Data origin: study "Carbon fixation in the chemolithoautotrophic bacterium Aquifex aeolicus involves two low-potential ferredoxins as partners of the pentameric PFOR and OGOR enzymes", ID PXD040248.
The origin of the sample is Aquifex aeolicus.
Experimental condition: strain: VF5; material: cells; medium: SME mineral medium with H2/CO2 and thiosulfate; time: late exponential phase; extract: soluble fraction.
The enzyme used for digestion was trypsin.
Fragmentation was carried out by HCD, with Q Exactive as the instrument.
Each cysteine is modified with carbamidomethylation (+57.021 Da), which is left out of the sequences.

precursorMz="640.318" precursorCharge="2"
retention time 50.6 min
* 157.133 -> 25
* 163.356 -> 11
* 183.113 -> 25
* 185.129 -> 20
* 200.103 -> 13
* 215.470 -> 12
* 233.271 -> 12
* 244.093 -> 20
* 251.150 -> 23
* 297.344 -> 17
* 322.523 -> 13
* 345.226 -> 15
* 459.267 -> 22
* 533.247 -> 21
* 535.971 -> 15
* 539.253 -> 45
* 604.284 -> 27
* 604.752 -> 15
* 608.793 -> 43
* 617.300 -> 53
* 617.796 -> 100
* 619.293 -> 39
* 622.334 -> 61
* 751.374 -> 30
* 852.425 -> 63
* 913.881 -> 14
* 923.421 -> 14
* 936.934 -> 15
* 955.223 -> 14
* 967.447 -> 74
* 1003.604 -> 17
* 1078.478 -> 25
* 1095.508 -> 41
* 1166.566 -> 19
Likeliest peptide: IAQDTEYNGIR
Probability correct: 99%
PTMs: none; Molecular formula: C54H86N16O20; Monoisotopic mass: 1278.6204 Da; Share of listed intensity explained: 47%; Bond coverage: 7 of 10; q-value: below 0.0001; From protein: Flagellin (flaA, O67803); Position in protein: 126-136; Residues the ladder does not order: I1-A2, G9-R11
Matched peaks:
345.226	y3
459.267	y4
622.334	y5
751.374	y6
852.425	y7
967.447	y8
1095.508	y9
185.129	b2
1078.478	y9-NH3
539.253	y9-H2O²⁺
157.133	a2
200.103	int(AQ)
244.093	int(QD)